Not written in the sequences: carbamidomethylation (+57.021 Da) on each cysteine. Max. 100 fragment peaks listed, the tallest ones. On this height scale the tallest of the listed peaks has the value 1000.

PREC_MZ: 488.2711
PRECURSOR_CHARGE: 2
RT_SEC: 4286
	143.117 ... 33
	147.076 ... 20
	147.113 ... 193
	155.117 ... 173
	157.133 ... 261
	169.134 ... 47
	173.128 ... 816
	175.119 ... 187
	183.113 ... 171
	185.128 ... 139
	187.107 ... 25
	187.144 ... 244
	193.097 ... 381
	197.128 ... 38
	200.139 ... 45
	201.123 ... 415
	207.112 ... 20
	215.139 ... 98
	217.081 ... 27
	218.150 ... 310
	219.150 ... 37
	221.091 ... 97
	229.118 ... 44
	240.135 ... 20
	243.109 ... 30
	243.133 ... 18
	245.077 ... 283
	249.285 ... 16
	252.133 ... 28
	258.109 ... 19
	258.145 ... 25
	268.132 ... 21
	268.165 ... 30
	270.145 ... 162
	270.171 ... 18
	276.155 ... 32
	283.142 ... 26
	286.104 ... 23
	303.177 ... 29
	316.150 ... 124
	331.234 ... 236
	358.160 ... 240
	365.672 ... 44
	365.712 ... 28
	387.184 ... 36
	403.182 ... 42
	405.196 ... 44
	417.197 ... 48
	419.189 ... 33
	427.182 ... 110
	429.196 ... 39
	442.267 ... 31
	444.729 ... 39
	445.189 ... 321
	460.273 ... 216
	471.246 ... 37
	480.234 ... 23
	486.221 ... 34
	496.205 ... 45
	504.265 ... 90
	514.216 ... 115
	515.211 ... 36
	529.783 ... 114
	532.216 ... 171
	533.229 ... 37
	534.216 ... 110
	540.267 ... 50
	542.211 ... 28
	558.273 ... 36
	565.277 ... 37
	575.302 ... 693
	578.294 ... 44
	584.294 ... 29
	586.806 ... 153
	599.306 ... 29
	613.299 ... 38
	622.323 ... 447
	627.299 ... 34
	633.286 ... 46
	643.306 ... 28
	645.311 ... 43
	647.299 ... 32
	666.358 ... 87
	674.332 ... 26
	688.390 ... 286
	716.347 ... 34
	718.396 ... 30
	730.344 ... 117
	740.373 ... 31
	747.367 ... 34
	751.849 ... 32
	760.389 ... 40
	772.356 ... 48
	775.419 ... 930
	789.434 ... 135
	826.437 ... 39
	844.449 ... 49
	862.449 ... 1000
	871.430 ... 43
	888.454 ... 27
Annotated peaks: {"y1 +K": 147.11, "y2 +A": 218.15, "y3 +I": 331.23, "y4 +E": 460.27, "y5 +D": 575.30, "y6 +I": 688.39, "y7 +S": 775.42, "y8 +S": 862.45, "b2 +LS": 201.12, "b6": 645.31, "y2-H2O": 200.14, "y4-H2O": 442.27, "y5-NH3": 558.27, "b2-H2O": 183.11, "b3-H2O": 270.15, "b6-H2O": 627.30, "a2": 173.13, "EI-CO internal": 215.14, "DE-CO internal": 217.08, "ID internal": 229.12, "EI internal": 243.13, "DE internal": 245.08, "SID internal": 316.15, "IDE internal": 358.16, "SSID internal": 403.18, "DEIA internal": 429.20, "SIDE internal": 445.19, "IDEI internal": 471.25}
Assignment: LSSIDEIAK
Probability: 0.99
Modified residues: none | Formula: C42H74N10O16 | Calculated monoisotopic mass: 974.5284 Da | Precursor mass error: -0.8 ppm | Matched intensity: 58% | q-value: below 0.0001 | Protein match: CheW-like domain-containing protein (B9G79_05105, A0A1Z3N686) | Organism: Bdellovibrio bacteriovorus | Residues whose order the peaks leave open: none
Likely interfering peptide: ALATLVEEK (2+), giving b2 185.13, y2 276.16, y3 405.20, y4 504.27, y6 718.40, y7 789.43

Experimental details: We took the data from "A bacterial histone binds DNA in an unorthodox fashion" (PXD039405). The sample: organism: Bdellovibrio bacteriovorus; material: cells; extract: whole cell extract; method: Q Exactive, HCD, 120 min gradient. Digestion: trypsin. Fragmented by HCD.